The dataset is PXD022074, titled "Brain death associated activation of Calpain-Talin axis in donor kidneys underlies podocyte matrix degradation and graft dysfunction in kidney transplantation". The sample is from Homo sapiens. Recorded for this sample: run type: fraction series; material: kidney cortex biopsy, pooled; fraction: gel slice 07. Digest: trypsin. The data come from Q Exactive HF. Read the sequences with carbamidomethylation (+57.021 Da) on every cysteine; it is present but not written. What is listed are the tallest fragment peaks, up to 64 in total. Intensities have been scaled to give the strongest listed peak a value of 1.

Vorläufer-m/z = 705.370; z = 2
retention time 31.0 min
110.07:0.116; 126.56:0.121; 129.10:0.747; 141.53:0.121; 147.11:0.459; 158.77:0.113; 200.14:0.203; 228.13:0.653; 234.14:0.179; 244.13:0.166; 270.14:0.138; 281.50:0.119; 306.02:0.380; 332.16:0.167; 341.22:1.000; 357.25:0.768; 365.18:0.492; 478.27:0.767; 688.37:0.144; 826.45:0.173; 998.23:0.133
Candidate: KDPDQPADSVPLK, probable, 90%
Share of listed intensity explained: 35%
Bonds covered: 4 of 12
Neutral mass: 1408.725 Da
Annotated peaks:
y1: 147.11
y3: 357.25
y8: 826.45
b2: 244.13
y1-H2O: 129.10
b6-H2O²⁺: 332.16